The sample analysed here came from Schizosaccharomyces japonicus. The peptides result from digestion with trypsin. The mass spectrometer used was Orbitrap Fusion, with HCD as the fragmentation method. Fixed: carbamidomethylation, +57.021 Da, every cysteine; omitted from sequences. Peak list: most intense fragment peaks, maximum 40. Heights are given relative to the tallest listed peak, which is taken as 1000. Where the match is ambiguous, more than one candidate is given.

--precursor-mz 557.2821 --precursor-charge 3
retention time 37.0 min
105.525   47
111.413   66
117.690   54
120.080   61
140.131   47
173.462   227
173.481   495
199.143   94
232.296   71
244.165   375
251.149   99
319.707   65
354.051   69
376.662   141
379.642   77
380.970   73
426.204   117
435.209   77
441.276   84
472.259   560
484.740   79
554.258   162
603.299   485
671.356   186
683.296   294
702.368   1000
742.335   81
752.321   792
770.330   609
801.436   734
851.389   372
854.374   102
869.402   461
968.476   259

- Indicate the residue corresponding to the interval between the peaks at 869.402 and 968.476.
  The gap is 99.074, which matches valine (V), residue mass 99.068.

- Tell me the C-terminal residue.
  It is lysine (K).

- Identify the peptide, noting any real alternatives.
  HLSSEESVVVMPMPK (confidence 0.99)

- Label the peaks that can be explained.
  - 199.143: internal VV
- 244.165: y2+
- 251.149: b2+
- 376.662: b7-H2O++
- 426.204: b8-H2O++
- 435.209: b8++
- 472.259: y4+
- 484.740: b9++
- 554.258: b5+
- 603.299: y5+
- 683.296: b6+
- 702.368: y6+
- 742.335: a7+
- 752.321: b7-H2O+
- 770.330: b7+
- 801.436: y7+
- 851.389: b8-H2O+
- 869.402: b8+
- 968.476: b9+

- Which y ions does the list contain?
  y2, y4, y5, y6 and y7.